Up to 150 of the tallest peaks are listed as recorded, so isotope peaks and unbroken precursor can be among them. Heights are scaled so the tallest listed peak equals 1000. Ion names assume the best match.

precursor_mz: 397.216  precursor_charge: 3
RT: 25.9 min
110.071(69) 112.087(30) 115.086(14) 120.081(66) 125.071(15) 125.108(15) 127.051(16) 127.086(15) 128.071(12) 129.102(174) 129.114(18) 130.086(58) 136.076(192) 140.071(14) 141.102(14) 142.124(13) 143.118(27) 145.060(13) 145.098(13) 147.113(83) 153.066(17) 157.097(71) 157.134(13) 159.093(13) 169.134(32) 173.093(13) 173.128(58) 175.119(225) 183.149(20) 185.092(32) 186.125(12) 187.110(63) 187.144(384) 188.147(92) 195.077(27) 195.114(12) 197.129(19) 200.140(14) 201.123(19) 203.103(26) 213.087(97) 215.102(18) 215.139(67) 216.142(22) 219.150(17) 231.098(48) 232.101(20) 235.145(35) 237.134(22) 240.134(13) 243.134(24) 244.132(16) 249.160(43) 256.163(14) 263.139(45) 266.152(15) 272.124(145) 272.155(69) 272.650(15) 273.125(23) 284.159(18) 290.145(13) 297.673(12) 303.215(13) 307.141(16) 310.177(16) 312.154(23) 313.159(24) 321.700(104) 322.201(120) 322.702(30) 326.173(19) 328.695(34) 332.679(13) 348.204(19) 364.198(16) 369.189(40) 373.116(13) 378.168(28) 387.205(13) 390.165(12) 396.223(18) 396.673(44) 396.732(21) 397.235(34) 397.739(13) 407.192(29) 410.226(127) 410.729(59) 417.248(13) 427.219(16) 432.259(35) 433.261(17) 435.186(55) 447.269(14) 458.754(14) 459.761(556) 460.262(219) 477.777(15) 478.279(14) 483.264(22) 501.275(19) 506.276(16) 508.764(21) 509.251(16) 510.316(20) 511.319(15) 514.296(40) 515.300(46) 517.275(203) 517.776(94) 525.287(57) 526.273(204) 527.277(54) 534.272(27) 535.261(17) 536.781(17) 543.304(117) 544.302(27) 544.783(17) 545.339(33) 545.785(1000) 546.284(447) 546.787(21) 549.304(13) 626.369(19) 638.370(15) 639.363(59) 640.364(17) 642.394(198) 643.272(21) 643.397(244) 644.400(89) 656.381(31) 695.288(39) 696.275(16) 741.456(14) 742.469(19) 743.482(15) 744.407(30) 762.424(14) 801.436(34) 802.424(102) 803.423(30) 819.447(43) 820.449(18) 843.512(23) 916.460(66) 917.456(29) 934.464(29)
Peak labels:
ion	m/z
y1 +R	175.119
y2 +D	290.145
y4 +PR	543.304
y4 2+	272.155
y5 +I	656.381
y5 2+	328.695
y6 +Y	819.447
y6 2+	410.226
y7 2+ +V	459.761
y8 2+ +D	517.275
y9 2+ +G	545.785
b2 +VG	157.097
b3 +D	272.124
y4-H2O	525.287
y4-NH3	526.273
y5-H2O	638.370
y5-NH3	639.363
y6-H2O	801.436
y6-NH3	802.424
y8-NH3 2+	508.764
y9-H2O 2+	536.781
a2	129.102
a3	244.132
internal DV	215.102
internal VY-CO	235.145
internal VY	263.139
internal PRD	369.189
internal DVY	378.168
internal GDVY	435.186
R-NH3 immonium	112.087
R immonium	129.114
Y immonium	136.076
b3 13C	273.125
y6 2+ 13C	410.729
y7 2+ 13C	460.262
y8 2+ 13C	517.776
y4-NH3 13C	527.277
y4 13C	544.302
y9 2+ 13C	546.284
y9 2+ 13C2	546.787
y5-NH3 13C	640.364
y6-NH3 13C	803.423
y6 13C	820.449
Putative peptide: VGDVYIPRDR
Reliability: 0.99
PTMs: none; Calculated monoisotopic mass: 1188.6251 Da; Intensity explained: 57%; Bond coverage: 8 of 9; Neutral mass: 1188.626 Da
Likely co-fragmented peptide: TLETVPLERK, charge 3, m/z 395.90; its peaks: y1 147.113, b2 215.139, y2 303.215, y3 432.259, y4 545.339, y5 642.394, y6 741.456

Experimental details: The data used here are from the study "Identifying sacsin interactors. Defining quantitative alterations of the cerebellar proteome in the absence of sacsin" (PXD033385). The study's record names Homo sapiens and Mus musculus. Sample conditions: strain: C57BL/6; material: cerebellum; genotype: wild type; extract: whole tissue lysate (8 M urea); method: Orbitrap Exploris 480. Peptides were produced with trypsin as the protease. The fragmentation method was HCD.